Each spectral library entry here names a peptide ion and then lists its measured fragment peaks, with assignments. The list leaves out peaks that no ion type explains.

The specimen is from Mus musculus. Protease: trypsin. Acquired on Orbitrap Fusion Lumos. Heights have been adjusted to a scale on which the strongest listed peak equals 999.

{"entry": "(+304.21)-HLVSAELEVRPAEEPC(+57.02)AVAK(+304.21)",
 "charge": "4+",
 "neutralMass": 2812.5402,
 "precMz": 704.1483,
 "peak_mz": [102.055, 110.072, 221.641, 278.184, 305.216, 327.718, 329.129, 362.230, 371.233, 414.282, 442.273, 451.320, 471.277, 522.359, 527.822, 555.360, 621.432, 654.434, 719.918, 868.496, 933.004, 933.513],
 "h": [105, 292, 167, 294, 234, 167, 113, 192, 111, 101, 521, 649, 247, 999, 81, 293, 311, 150, 138, 238, 457, 746],
 "ann": ["imm. E", "imm. H", "b1^2", "b2^2", "tag ion", "b3^2", "int. PC(+57.02)A", "b4-18^2", "b4^2", "a1", "b1", "y1", "b6^2", "y2", "b7^2", "b2", "y3", "b3", "b10^2", "b13^2", "b14^2", "b14^2 13C"]}
Estimated probability: 0.99

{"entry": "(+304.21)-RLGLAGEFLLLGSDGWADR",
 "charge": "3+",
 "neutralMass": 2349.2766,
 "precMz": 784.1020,
 "peak_mz": [102.056, 112.088, 120.081, 158.094, 159.093, 175.120, 273.121, 305.216, 344.162, 361.184, 501.309, 574.845, 604.287, 614.394, 631.386, 687.931, 688.432, 719.316, 798.515, 806.352, 863.367, 976.448, 984.586, 1001.602, 1120.689, 1148.667, 1202.625, 1233.773, 1261.764],
 "h": [100, 66, 742, 121, 232, 796, 71, 198, 72, 76, 770, 731, 999, 84, 797, 223, 233, 74, 85, 80, 674, 495, 171, 316, 150, 164, 99, 148, 135],
 "ann": ["imm. E", "imm. R-17", "imm. F", "y1-17", "imm. W", "y1", "y2-17", "tag ion", "y3-17", "y3", "b7^2", "b8^2", "y5", "b3-17", "b9^2", "b10^2", "b10^2 13C", "y6", "b5-17", "y7", "y8", "y9", "b7-17", "b7", "a8", "b8", "y11", "a9", "b9"]}
Estimated probability: 0.98

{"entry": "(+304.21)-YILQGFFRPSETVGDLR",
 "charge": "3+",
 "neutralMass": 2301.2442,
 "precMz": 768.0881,
 "peak_mz": [101.071, 112.087, 120.081, 136.076, 158.093, 173.128, 175.120, 201.124, 242.150, 271.177, 288.204, 305.216, 415.187, 440.283, 468.281, 553.370, 559.320, 581.365, 660.370, 665.376, 694.448, 789.420, 821.953, 822.495, 863.467, 872.480, 872.981, 876.455, 879.525, 955.496, 956.491, 973.498, 1008.041, 1008.534, 1259.632, 1406.724, 1407.723, 1463.743],
 "h": [39, 33, 190, 35, 68, 15, 301, 19, 20, 81, 999, 52, 16, 35, 98, 15, 17, 99, 47, 17, 68, 16, 25, 33, 16, 15, 24, 18, 38, 20, 23, 143, 53, 77, 17, 14, 16, 35],
 "ann": ["imm. Q", "imm. R-17", "imm. F", "imm. Y", "y1-17", "int. TV-28", "y1", "int. TV", "int. LQ", "y2-17", "y2", "tag ion", "int. PSET", "a1", "b1", "a2", "y5", "b2", "y6", "b8^2", "b3", "y7", "b11^2", "b4", "b12-18^2", "b12^2", "b12^2 13C", "y8", "b5", "y9-18", "y9-18 13C", "y9", "b15^2", "b15^2 13C", "y11-17", "y12-17", "y12-17 13C", "y13-17"]}
Estimated probability: 0.90

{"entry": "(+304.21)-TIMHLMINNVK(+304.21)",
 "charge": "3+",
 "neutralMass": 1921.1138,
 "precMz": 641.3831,
 "peak_mz": [104.053, 110.072, 217.138, 223.156, 228.135, 229.094, 245.132, 251.152, 269.107, 305.216, 382.193, 394.228, 406.263, 450.771, 491.357, 501.339, 516.290, 519.349, 550.393, 622.395, 647.409, 650.389, 664.436, 759.453, 761.454, 778.475, 787.449, 891.569, 900.531, 1022.600],
 "h": [61, 999, 37, 23, 15, 22, 18, 22, 11, 78, 14, 446, 82, 148, 22, 17, 27, 239, 61, 53, 13, 866, 53, 45, 32, 69, 119, 32, 15, 21],
 "ann": ["imm. M", "imm. H", "int. IM-28", "int. HL-28", "int. IN", "int. NN", "int. IM", "int. HL", "int. MH", "tag ion", "int. IMH", "b4^2", "b1", "b5^2", "a2", "b2-18", "b6^2", "b2", "y2", "a3", "y3-17", "b3", "y3", "a4", "y4-17", "y4", "b4", "y5", "b5", "y6"]}
Estimated probability: 0.99

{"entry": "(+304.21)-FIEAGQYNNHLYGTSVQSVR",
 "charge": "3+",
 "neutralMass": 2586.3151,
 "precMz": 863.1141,
 "peak_mz": [110.072, 120.082, 136.077, 175.120, 251.152, 305.216, 452.286, 565.370, 675.382, 694.412, 765.449, 822.479, 833.445, 950.537, 996.517, 1109.601],
 "h": [854, 76, 268, 283, 89, 102, 261, 158, 123, 433, 290, 195, 454, 296, 999, 453],
 "ann": ["imm. H", "imm. F", "imm. Y", "y1", "int. HL", "tag ion", "b1", "b2", "y6", "b3", "b4", "b5", "y8", "b6", "y9", "y10"]}
Estimated probability: 0.99